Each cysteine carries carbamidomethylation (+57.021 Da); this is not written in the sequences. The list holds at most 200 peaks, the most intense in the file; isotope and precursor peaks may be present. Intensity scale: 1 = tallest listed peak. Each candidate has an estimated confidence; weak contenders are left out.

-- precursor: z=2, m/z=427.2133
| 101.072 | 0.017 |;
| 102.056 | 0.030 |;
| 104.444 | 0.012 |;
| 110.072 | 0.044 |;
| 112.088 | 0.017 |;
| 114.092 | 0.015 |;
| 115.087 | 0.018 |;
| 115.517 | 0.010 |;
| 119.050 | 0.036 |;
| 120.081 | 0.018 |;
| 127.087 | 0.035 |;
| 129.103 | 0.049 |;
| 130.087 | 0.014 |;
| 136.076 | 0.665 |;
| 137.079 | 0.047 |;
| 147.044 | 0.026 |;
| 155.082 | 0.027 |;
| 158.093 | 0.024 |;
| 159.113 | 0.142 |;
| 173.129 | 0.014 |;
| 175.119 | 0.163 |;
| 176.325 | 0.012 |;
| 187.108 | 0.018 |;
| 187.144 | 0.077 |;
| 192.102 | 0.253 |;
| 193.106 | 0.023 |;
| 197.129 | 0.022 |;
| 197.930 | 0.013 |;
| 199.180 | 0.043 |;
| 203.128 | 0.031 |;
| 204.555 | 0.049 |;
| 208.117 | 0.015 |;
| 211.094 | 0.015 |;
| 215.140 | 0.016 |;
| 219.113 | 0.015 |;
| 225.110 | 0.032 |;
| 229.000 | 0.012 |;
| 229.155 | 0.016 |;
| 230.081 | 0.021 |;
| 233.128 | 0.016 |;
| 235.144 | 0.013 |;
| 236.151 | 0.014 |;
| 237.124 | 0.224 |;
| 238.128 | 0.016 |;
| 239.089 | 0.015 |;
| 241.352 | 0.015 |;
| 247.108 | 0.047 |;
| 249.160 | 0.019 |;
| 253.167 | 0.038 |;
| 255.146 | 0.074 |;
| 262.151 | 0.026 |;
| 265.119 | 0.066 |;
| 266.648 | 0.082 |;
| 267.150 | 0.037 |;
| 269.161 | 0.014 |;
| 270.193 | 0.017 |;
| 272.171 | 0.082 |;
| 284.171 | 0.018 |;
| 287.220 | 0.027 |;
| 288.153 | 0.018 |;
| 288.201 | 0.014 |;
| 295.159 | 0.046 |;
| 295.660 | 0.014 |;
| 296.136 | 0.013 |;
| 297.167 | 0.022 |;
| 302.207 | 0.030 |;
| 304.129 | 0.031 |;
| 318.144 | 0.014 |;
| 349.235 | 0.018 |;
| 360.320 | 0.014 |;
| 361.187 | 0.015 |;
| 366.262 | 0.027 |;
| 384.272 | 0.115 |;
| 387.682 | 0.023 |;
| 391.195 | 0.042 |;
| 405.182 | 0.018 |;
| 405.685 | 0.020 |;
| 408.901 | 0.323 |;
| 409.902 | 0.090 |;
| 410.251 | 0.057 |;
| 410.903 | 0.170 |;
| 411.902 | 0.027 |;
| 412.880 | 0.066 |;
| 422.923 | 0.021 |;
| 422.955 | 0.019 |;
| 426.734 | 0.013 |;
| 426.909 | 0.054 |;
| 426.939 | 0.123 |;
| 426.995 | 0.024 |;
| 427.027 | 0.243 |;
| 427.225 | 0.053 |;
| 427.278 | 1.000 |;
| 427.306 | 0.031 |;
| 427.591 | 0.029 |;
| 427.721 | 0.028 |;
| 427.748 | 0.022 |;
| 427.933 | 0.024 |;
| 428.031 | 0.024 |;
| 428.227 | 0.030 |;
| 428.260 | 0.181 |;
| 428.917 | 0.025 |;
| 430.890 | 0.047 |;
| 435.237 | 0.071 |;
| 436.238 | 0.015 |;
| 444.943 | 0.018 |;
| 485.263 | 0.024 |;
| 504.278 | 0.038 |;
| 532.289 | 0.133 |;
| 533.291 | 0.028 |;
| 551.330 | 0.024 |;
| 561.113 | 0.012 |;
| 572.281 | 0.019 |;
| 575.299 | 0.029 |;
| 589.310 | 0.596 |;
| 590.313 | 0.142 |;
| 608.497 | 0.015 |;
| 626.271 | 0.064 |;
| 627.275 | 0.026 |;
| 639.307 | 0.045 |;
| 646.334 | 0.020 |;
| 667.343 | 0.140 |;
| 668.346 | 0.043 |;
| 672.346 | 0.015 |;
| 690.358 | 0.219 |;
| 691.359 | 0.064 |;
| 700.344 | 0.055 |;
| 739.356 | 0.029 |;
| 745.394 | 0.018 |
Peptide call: YTGPYPR
Conf.: confident
Molecular formula: C40H56N10O11 | Theoretical neutral mass: 852.4130 Da | Error: -1.1 ppm | Matched intensity: 37% | Bonds covered: 6 of 6
Assignments: 175.119 y1, 272.171 y2, 435.237 y3, 532.289 y4, 266.648 y4 2+, 589.310 y5, 295.159 y5 2+, 690.358 y6, 265.119 b2, 158.093 y1-NH3, 255.146 y2-NH3, 572.281 y5-NH3, 672.346 y6-H2O, 247.108 b2-H2O, 304.129 b3-H2O, 237.124 a2, 127.087 GP-CO internal, 155.082 GP internal, 318.144 GPY internal, 112.088 immonium R-NH3, 136.076 immonium Y, 137.079 immonium Y M+1, 238.128 a2 M+1, 267.150 y4 2+ M+1, 295.660 y5 2+ M+1, 436.238 y3 M+1, 533.291 y4 M+1, 590.313 y5 M+1, 691.359 y6 M+1

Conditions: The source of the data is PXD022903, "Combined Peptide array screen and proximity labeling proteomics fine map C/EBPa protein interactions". Sample origin: Homo sapiens. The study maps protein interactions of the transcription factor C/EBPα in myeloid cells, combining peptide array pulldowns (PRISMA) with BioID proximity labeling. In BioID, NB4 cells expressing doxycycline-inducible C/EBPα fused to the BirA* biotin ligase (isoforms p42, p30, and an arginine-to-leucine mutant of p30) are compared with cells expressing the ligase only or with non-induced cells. The protease used was trypsin. Fragmentation was done with HCD.